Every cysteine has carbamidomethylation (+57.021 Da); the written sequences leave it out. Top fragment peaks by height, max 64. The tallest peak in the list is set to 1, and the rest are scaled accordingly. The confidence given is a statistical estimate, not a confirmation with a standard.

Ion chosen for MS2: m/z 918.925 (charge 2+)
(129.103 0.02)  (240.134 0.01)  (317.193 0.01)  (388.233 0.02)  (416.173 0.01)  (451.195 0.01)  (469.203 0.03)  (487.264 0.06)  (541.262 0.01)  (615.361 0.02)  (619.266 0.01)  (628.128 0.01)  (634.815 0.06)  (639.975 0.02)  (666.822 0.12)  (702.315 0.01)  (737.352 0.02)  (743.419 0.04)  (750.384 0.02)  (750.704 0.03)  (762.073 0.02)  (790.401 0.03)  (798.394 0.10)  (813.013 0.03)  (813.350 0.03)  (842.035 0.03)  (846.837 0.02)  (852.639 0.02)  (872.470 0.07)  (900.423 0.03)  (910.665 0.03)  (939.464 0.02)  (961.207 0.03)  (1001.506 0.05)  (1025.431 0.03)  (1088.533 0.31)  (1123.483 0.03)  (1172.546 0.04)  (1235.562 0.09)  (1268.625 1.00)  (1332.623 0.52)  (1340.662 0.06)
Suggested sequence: TSSGTAPM(+15.99)SEEQQVAAAR
Match probability: 99%
Alternatives: n/a
Chemical formula: C72H121N23O31S | Calculated monoisotopic mass: 1835.8320 Da | Share of listed intensity explained: 74% | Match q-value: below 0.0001 | Source protein: MIF4G domain-containing protein (TGRH88_082070, A0A7J6K6T4) | Residues: 2505-2522 | Taxon: Toxoplasma gondii | Order taken from the database: T1-A6, Q13-V14, A16-R18
Identified fragments: y12-CH4SO at 1268.625 | y12 at 1332.623 | y10 at 1088.533 | y12(2+) at 666.822 | y11 at 1235.562 | y8 at 872.470 | y12-CH4SO(2+) at 634.815 | y9 at 1001.506 | y7 at 743.419 | y4 at 388.233 | y6 at 615.361 | b5-H2O at 416.173 | y3 at 317.193

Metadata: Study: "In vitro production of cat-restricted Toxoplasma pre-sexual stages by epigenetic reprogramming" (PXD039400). Species in the dataset: Homo sapiens and Toxoplasma gondii RH. Sample details: strain: RH AP2XII-1 mAID / AP2XI-2 mAID; material: infected human foreskin fibroblast cells; genotype: AP2XII-1 and AP2XI-2 conditional double knockdown (auxin-inducible degron); treatment: indole-3-acetic acid (AP2 depletion); time: 48 h; medium: DMEM with 10% fetal bovine serum. enzyme=trypsin. Measured on Q Exactive HF.